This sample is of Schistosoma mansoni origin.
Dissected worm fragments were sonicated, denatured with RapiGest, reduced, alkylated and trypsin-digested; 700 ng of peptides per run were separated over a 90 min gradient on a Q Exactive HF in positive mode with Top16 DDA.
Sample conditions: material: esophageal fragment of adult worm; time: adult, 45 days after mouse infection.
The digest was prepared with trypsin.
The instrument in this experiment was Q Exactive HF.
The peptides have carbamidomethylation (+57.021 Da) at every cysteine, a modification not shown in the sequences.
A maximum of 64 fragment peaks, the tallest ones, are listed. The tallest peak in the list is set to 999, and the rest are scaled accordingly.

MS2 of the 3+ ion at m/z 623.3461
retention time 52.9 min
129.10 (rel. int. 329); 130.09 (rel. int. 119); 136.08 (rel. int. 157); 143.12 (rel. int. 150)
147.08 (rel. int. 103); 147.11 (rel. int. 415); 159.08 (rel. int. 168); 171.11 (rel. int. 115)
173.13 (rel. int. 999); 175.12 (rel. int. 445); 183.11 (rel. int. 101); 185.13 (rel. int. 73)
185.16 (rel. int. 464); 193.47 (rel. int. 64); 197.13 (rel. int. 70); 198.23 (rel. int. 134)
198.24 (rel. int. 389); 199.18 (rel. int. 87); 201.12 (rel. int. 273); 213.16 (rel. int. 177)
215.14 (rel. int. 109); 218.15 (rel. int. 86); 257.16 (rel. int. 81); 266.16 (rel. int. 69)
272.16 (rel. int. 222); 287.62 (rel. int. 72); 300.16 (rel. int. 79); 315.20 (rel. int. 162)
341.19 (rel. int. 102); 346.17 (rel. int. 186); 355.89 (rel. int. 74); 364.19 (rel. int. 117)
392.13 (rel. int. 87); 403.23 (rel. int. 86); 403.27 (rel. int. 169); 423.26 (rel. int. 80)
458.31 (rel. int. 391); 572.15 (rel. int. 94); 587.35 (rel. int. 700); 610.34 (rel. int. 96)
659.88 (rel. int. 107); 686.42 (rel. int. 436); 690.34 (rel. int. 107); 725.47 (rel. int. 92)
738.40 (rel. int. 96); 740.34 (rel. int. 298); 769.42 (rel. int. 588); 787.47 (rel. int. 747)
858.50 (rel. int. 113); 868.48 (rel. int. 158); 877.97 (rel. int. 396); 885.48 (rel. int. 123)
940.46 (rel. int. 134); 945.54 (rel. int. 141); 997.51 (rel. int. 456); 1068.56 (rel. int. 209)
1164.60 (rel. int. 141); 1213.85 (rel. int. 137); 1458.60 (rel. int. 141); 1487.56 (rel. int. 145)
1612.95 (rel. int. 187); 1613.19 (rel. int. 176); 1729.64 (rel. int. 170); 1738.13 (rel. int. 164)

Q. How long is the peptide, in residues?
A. A total of 17 residues.

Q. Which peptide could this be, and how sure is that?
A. IGELRPEQSATVEALVR
Confidence: 99%

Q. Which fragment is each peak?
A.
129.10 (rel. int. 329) unknown; 130.09 (rel. int. 119) unknown; 136.08 (rel. int. 157) unknown; 143.12 (rel. int. 150) a2
147.08 (rel. int. 103) unknown; 147.11 (rel. int. 415) unknown; 159.08 (rel. int. 168) unknown; 171.11 (rel. int. 115) b2
173.13 (rel. int. 999) unknown; 175.12 (rel. int. 445) y1; 183.11 (rel. int. 101) unknown; 185.13 (rel. int. 73) unknown
185.16 (rel. int. 464) unknown; 193.47 (rel. int. 64) unknown; 197.13 (rel. int. 70) unknown; 198.23 (rel. int. 134) unknown
198.24 (rel. int. 389) unknown; 199.18 (rel. int. 87) unknown; 201.12 (rel. int. 273) unknown; 213.16 (rel. int. 177) unknown
215.14 (rel. int. 109) unknown; 218.15 (rel. int. 86) unknown; 257.16 (rel. int. 81) y2-NH3; 266.16 (rel. int. 69) unknown
272.16 (rel. int. 222) a3; 287.62 (rel. int. 72) unknown; 300.16 (rel. int. 79) b3; 315.20 (rel. int. 162) unknown
341.19 (rel. int. 102) unknown; 346.17 (rel. int. 186) unknown; 355.89 (rel. int. 74) unknown; 364.19 (rel. int. 117) unknown
392.13 (rel. int. 87) unknown; 403.23 (rel. int. 86) unknown; 403.27 (rel. int. 169) unknown; 423.26 (rel. int. 80) unknown
458.31 (rel. int. 391) y4; 572.15 (rel. int. 94) unknown; 587.35 (rel. int. 700) y5; 610.34 (rel. int. 96) unknown
659.88 (rel. int. 107) unknown; 686.42 (rel. int. 436) y6; 690.34 (rel. int. 107) unknown; 725.47 (rel. int. 92) unknown
738.40 (rel. int. 96) unknown; 740.34 (rel. int. 298) unknown; 769.42 (rel. int. 588) unknown; 787.47 (rel. int. 747) y7
858.50 (rel. int. 113) y8; 868.48 (rel. int. 158) unknown; 877.97 (rel. int. 396) y16++; 885.48 (rel. int. 123) unknown
940.46 (rel. int. 134) unknown; 945.54 (rel. int. 141) y9; 997.51 (rel. int. 456) unknown; 1068.56 (rel. int. 209) unknown
1164.60 (rel. int. 141) b11-H2O; 1213.85 (rel. int. 137) unknown; 1458.60 (rel. int. 141) unknown; 1487.56 (rel. int. 145) unknown
1612.95 (rel. int. 187) unknown; 1613.19 (rel. int. 176) unknown; 1729.64 (rel. int. 170) unknown; 1738.13 (rel. int. 164) unknown

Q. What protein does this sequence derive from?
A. Gap associated protein-related (G4VQQ6), residues 3 to 19 (shared; other genes: 1).

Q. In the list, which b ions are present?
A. b2 and b3.